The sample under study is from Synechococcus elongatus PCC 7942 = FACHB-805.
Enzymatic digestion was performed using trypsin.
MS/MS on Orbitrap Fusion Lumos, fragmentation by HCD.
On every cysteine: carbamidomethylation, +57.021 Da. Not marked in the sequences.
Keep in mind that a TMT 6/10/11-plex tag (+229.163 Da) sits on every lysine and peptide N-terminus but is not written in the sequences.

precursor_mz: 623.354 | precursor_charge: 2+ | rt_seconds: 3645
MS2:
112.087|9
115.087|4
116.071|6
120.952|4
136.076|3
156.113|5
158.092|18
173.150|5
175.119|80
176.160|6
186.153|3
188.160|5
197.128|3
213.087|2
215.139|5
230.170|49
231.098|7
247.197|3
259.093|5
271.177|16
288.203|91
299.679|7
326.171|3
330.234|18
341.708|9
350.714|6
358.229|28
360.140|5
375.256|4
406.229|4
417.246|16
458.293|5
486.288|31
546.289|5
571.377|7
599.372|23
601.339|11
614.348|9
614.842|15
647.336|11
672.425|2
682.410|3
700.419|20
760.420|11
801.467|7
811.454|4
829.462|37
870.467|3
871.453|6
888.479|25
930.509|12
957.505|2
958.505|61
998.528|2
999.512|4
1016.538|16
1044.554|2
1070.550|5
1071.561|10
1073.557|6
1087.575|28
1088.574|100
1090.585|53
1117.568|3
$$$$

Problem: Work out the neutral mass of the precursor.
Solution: Taking the proton mass 1.00728 off the m/z and then multiplying by 2 gives 1244.693 Da.

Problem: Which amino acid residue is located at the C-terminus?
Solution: The residue is arginine (R).

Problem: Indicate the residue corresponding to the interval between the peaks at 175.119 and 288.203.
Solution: They sit 113.084 apart, and that matches leucine or isoleucine (L/I) (residue mass 113.084).

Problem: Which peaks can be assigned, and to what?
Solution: 112.087 is imm(R-NH3), 158.092 is y1-NH3, 175.119 is y1, 197.128 is LT-H2O internal, 213.087 is TE-H2O internal, 215.139 is LT internal, 230.170 is intact tag, 231.098 is TE internal, 259.093 is EE internal, 271.177 is y2-NH3, 288.203 is y2, 330.234 is a1, 358.229 is b1, 360.140 is TEE internal, 417.246 is y3, 458.293 is a2, 486.288 is b2, 546.289 is y4, 571.377 is a3, 599.372 is b3, 614.348 is precursor-H2O^2, 614.842 is precursor-NH3^2, 647.336 is y5, 672.425 is a4, 682.410 is b4-H2O, 700.419 is b4, 760.420 is y6, 801.467 is a5, 811.454 is b5-H2O, 829.462 is b5, 870.467 is y7-H2O, 871.453 is y7-NH3, 888.479 is y7, 930.509 is a6, 958.505 is b6

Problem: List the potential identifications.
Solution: QQLTEEIR (0.99)

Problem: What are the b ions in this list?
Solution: b1, b2, b3, b4, b5 and b6.